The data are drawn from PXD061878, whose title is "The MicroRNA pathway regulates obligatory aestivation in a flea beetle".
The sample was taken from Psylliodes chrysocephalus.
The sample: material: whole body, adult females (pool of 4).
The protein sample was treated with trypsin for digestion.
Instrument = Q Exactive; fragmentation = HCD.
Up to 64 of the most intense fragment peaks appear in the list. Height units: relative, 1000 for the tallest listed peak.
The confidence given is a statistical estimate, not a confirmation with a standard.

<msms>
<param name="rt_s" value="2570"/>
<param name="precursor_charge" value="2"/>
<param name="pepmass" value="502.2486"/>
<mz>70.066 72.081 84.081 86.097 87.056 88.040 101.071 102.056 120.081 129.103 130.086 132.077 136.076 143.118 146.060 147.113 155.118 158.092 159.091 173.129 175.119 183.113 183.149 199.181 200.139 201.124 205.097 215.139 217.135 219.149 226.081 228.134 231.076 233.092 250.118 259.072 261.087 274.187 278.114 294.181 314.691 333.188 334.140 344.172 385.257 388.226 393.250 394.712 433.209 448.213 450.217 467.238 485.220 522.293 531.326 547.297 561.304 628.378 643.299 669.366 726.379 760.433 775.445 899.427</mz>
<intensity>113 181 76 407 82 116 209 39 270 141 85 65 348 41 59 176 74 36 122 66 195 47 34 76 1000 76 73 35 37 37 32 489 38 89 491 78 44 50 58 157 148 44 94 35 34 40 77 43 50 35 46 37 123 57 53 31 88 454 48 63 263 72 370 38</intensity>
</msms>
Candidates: {"NYGFEVFK": 0.99}
PTMs: none | Elemental formula: C49H66N10O13 | Precursor mass error: +1.6 ppm | Share of listed intensity explained: 34% | Backbone bonds with an ion: 6 of 7 | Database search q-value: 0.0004 | From protein: Inositol-tetrakisphosphate 1-kinase (PSYICH_LOCUS12917, A0A9P0GDB1) | Position in protein: 30-37 | Species: Psylliodes chrysocephalus | Observed mass: 1002.483 Da
Fragment annotation: 72.08 = imm. V | 84.08 = imm. K-NH3 | 87.06 = a1 | 102.06 = imm. E | 120.08 = imm. F | 129.10 = y1-H2O | 130.09 = y1-NH3 | 136.08 = imm. Y | 147.11 = y1 | 250.12 = a2 | 261.09 = b2-NH3 | 278.11 = b2 | 294.18 = y2 | 334.14 = internal-GFE | 393.25 = y3 | 433.21 = internal-GFEV | 522.29 = y4 | 669.37 = y5 | 726.38 = y6